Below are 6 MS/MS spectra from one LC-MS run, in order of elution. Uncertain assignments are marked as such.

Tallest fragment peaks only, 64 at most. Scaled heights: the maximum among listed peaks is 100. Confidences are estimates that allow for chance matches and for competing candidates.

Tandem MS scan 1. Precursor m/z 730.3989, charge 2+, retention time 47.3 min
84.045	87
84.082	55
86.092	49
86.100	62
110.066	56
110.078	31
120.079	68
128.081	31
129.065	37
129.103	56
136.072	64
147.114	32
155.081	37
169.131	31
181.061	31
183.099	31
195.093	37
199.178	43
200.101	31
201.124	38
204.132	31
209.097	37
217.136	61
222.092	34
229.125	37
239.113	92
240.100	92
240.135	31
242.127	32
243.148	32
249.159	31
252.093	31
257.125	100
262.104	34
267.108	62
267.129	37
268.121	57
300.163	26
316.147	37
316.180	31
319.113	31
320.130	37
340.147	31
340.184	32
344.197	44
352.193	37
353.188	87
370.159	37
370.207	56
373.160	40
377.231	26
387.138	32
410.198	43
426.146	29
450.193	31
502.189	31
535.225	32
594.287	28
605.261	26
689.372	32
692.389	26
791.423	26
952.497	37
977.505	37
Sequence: QQLIEGVSDLMVK (90%)
Annotation:
imm(E-H2O): 84.05
imm(K-NH3): 84.08
y1-H2O: 129.10
y1: 147.11
b2-H2O: 239.11
b2-NH3: 240.10
b2: 257.13
b3-H2O: 352.19
b3-NH3: 353.19
b3: 370.21
y7: 791.42
y9: 977.51

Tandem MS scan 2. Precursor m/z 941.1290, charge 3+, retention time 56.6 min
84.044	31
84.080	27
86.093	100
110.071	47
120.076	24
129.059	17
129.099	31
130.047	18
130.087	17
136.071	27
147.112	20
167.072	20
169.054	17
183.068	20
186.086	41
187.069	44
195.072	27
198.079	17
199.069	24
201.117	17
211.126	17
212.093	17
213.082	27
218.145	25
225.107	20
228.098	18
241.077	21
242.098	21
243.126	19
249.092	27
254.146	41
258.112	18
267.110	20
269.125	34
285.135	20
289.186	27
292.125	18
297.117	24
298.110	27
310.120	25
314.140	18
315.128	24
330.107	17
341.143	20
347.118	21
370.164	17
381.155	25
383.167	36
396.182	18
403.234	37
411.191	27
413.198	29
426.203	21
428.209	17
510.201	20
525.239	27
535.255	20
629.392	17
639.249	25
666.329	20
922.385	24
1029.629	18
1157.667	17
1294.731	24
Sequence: EGLENAQESMQYFHQETGLLLNAAK (90%)
Annotation:
imm(E-H2O): 84.04
imm(K-NH3): 84.08
imm(H): 110.07
y1-NH3: 130.09
y1: 147.11
b2: 187.07
y3: 289.19
y4: 403.23
b4-H2O: 411.19
b5-H2O: 525.24
y6: 629.39
y11: 1157.67
y12: 1294.73

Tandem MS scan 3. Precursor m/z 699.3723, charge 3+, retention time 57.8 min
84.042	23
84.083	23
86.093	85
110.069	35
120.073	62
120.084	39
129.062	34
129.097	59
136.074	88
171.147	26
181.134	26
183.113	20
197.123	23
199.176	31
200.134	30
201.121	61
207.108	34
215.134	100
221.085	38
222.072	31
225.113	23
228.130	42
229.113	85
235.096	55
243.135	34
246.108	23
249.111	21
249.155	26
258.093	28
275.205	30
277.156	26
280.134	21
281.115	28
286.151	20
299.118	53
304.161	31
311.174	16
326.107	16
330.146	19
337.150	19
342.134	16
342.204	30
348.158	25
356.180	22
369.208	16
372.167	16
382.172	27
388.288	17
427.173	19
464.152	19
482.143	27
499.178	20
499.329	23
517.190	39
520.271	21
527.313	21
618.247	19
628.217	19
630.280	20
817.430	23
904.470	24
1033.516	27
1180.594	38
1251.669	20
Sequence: GAVVELLYAFESGNEEIKK (90%)
Annotation:
imm(L/I): 86.09
imm(Y): 136.07
a3: 200.13
b3: 228.13
y2: 275.21
y3: 388.29
y4-H2O: 499.33
y7: 817.43
y8: 904.47
y9: 1033.52
y10: 1180.59

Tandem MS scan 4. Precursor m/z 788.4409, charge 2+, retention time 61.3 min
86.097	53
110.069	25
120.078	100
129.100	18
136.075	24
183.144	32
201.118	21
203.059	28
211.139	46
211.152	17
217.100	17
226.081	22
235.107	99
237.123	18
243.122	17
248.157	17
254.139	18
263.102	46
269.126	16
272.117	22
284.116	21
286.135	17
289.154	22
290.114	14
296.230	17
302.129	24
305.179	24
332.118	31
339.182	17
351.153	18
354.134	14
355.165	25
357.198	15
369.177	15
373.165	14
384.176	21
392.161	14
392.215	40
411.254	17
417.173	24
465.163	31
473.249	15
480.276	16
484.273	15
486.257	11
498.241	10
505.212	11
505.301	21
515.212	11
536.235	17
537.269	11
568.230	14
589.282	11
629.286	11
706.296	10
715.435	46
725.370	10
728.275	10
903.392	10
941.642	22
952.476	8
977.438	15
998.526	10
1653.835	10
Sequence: DFSDVALIPIISSAK (90%)
Annotation:
imm(L/I): 86.10
imm(F): 120.08
a2: 235.11
b2: 263.10
y3: 305.18
b3-H2O: 332.12
y4: 392.22
b4: 465.16
y5: 505.30
y7: 715.44

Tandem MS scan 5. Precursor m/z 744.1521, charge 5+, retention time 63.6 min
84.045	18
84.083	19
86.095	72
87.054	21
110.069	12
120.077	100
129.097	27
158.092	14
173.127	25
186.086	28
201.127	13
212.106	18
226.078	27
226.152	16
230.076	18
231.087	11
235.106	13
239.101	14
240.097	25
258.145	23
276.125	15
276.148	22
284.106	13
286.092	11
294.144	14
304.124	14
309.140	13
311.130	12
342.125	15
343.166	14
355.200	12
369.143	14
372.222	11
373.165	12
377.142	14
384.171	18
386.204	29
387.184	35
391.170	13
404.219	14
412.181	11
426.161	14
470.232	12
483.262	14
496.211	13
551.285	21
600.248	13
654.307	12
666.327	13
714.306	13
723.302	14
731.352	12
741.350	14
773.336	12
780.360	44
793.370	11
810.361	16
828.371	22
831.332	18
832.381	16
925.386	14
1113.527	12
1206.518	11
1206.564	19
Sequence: NATDKEGDFIDPKEQEESLENIFSSLNDFQEK (60%)
Annotation:
imm(E-H2O): 84.05
imm(K-NH3): 84.08
imm(L/I): 86.10
a1: 87.05
a2: 158.09
b2: 186.09
y2-H2O: 258.15
y4++: 276.15
internal PKE: 355.20
y3-H2O: 386.20
y3-NH3: 387.18
y3: 404.22
internal PKEQ: 483.26
y4: 551.29
internal PKEQEE: 741.35
y6: 780.36
b8: 831.33
b11: 1206.52

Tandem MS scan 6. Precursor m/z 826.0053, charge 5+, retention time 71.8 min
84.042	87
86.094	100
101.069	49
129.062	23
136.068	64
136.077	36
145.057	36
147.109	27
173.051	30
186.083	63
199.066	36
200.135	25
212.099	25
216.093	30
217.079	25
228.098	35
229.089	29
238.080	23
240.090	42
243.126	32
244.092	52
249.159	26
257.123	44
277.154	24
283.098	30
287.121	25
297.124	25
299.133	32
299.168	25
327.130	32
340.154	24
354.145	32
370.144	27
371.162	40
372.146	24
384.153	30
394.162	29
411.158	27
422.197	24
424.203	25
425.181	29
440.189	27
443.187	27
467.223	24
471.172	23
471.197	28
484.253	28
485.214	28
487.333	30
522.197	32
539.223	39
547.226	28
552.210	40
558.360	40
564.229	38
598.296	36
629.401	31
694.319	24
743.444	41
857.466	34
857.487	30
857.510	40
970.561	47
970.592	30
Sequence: DGTSGASGATGSNGQTYSQNAIQYLQDQQNILNNAANLLK (60%)
Annotation:
imm(L/I): 86.09
imm(Y): 136.08
y4: 487.33
y5: 558.36
y6: 629.40
y7: 743.44
y8: 857.49
y9: 970.56

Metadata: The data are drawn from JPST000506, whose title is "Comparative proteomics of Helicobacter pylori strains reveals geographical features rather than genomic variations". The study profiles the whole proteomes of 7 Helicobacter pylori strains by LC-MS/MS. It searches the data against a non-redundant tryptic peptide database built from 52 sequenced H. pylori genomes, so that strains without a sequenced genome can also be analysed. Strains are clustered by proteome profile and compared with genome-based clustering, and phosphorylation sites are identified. Sample conditions: organism: Helicobacter pylori. Protein cleavage by trypsin.